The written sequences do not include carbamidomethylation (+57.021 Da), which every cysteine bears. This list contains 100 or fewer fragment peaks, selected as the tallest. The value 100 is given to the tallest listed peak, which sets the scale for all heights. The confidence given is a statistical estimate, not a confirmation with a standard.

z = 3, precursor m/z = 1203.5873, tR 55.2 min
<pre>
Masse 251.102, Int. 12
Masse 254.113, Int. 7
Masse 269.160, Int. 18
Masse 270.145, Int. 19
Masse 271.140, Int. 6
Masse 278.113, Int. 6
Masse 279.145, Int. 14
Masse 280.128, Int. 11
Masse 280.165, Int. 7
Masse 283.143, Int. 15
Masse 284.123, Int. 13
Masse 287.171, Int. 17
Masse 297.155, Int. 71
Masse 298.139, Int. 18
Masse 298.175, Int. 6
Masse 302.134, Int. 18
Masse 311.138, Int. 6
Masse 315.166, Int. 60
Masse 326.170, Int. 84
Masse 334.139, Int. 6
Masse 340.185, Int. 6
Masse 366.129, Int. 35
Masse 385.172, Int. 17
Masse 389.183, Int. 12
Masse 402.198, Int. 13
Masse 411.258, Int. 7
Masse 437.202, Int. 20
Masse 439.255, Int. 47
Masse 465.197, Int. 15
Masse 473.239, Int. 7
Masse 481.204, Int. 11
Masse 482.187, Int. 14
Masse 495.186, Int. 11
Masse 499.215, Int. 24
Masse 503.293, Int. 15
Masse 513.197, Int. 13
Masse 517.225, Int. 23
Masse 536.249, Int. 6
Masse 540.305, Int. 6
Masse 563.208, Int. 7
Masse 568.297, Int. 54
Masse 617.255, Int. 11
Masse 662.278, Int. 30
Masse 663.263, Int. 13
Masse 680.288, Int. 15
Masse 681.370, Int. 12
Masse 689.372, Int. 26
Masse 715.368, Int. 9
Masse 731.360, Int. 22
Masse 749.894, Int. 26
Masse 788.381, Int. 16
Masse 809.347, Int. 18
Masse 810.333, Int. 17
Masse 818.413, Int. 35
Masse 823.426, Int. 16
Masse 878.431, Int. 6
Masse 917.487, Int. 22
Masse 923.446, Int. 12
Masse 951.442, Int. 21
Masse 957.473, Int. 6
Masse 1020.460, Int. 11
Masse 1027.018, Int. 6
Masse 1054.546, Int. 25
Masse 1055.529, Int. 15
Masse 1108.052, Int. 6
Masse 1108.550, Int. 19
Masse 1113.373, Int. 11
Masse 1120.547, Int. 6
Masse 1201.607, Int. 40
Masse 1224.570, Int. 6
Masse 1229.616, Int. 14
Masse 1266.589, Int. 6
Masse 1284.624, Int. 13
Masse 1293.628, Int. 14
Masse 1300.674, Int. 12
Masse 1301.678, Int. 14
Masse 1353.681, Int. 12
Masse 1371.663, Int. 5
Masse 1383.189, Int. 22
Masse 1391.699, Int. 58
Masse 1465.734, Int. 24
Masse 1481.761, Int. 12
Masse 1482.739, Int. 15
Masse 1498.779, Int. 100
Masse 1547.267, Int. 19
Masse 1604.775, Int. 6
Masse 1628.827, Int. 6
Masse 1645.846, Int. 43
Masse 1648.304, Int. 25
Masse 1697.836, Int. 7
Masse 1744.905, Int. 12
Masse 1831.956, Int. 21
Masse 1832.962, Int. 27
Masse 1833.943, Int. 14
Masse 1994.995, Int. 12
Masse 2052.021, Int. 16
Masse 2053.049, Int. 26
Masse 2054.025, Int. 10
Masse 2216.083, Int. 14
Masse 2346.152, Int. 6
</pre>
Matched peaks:
503.293 y(4)
689.372 y(5) +W
818.413 y(6) +E
917.487 y(7) +V
1054.546 y(8) +H
1201.607 y(9) +F
1300.674 y(10) +V
1498.779 y(12) +PT
749.894 y(12)++
1645.846 y(13) +F
823.426 y(13)++
1744.905 y(14) +V
1831.956 y(15) +S
1994.995 y(16) +Y
2052.021 y(17) +G
1108.052 y(18)++ +Y
1293.628 y(21)++ +ELE
1391.699 y(23)++ +PV
315.166 b(3) +NTV
402.198 b(4) +S
517.225 b(5) +D
680.288 b(6) +Y
1481.761 y(12)-NH3
1628.827 y(13)-NH3
1284.624 y(21)-H2O++
1383.189 y(23)-NH3++
297.155 b(3)-H2O
298.139 b(3)-NH3
385.172 b(4)-NH3
499.215 b(5)-H2O
662.278 b(6)-H2O
663.263 b(6)-NH3
809.347 b(7)-H2O
810.333 b(7)-NH3
287.171 a(3)
251.102 int. YS
280.165 int. PTV-H2O
283.143 int. YF-CO
284.123 int. VSD-H2O
298.175 int. PTV
302.134 int. VSD
311.138 int. YF
326.170 int. PVE
366.129 int. SDY
439.255 int. PVEL
465.197 int. VSDY
473.239 int. FPVE
513.197 int. SDYF
568.297 int. PVELE
681.370 int. PTVFHV
731.360 int. PVELEY
1301.678 y(10) isotope
1832.962 y(15) isotope
Best candidate: NTVSDYFPVELEYGYSVFPTVFHVEWNNKK - very strong
Formula: C171H238N38O49 | Monoisotopic mass: 3607.7300 Da | Share of listed intensity explained: 70% | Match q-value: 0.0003 | Observed mass: 3607.740 Da

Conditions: Protein cleavage by trypsin. Instrument and fragmentation method: Q Exactive, HCD.